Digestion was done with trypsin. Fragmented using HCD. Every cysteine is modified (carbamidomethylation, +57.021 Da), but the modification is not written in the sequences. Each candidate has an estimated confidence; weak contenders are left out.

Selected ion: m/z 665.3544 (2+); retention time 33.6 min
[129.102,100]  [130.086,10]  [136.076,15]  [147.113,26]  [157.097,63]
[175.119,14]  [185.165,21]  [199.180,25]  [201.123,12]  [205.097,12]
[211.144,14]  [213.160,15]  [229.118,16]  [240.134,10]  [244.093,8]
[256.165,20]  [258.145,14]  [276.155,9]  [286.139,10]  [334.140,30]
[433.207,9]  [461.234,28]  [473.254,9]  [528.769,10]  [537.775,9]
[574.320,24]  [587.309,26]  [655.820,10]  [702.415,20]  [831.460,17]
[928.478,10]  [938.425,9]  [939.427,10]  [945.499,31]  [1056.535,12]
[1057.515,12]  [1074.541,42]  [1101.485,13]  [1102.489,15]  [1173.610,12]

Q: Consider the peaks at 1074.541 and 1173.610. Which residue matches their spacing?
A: Observed difference: 99.069. Matching residue: valine (V). Residue mass: 99.068.

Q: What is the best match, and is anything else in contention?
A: {"(+43.01)-IVENEKINAEK": "99%"}

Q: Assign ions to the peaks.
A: a1 = 129.102, b1 = 157.097, y9 = 1074.541, y8 = 945.499, y4 = 461.234, y10++ = 587.309, y1 = 147.113, y5 = 574.320, y6 = 702.415, b2 = 256.165, y7 = 831.460, internal VE = 229.118, y2-H2O = 258.145, y10 = 1173.610, internal VE-CO = 201.123, y9-NH3 = 1057.515, y9-H2O = 1056.535, y1-NH3 = 130.086, y8-NH3 = 928.478, y9-H2O++ = 528.769, y8++ = 473.254, y9++ = 537.775, y2 = 276.155, internal EN = 244.093